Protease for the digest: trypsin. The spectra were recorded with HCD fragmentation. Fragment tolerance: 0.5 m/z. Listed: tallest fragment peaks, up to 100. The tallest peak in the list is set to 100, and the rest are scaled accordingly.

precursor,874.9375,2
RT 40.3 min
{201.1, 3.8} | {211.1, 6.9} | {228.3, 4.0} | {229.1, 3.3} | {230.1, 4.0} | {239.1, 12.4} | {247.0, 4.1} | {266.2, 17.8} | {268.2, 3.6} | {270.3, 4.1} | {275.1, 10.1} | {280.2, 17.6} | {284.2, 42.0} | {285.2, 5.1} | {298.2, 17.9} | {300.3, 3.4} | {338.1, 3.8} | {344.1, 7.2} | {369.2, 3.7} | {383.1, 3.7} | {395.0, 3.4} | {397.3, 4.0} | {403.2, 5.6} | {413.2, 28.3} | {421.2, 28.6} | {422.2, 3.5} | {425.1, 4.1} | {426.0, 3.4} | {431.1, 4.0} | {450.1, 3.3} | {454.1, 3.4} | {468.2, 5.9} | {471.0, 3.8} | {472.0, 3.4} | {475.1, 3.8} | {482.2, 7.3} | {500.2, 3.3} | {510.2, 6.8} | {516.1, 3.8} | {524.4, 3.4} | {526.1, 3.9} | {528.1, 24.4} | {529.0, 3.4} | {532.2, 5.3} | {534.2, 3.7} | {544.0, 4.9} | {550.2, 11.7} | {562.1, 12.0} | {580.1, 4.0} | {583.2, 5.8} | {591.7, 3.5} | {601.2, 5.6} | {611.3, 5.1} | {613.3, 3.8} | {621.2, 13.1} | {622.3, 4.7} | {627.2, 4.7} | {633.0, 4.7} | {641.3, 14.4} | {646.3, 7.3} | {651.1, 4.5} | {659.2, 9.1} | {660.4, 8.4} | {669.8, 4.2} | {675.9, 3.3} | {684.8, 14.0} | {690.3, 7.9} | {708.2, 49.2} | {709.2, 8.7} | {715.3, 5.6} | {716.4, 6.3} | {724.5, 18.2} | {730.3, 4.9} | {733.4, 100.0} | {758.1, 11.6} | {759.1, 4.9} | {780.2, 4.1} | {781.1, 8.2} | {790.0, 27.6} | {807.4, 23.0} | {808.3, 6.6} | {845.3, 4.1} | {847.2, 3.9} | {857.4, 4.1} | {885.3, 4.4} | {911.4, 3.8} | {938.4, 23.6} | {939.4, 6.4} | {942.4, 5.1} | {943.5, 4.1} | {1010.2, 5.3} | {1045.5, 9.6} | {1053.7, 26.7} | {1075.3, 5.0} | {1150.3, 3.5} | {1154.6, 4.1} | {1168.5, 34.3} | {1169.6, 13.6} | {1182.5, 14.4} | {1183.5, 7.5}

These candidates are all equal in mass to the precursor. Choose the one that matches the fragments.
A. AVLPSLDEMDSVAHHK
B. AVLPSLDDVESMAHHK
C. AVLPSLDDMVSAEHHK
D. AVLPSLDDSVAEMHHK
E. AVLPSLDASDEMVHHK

C, peptide AVLPSLDDMVSAEHHK. b and y ions with a match: 10 for A, 10 for B, 15 for C, 10 for D and 11 for E.

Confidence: near certain, 99%
Matched peaks: 421.2 [y3] | 550.2 [y4] | 621.2 [y5] | 708.2 [y6] | 807.4 [y7] | 938.4 [y8] | 1168.5 [y10] | 641.3 [y11++] | 684.8 [y12++] | 790.0 [y14++] | 468.2 [b5] | 942.4 [b9] | 403.2 [y3-H2O] | 690.3 [y6-H2O] | 266.2 [b3-H2O or y2-H2O] | 284.2 [y2 or b3] | 724.5 [y13-H2O++ or b14-H2O++] | 733.4 [y13++ or b14++] | 422.2 [y3 isotope] | 622.3 [y5 isotope] | 709.2 [y6 isotope] | 808.3 [y7 isotope] | 939.4 [y8 isotope] | 1169.6 [y10 isotope]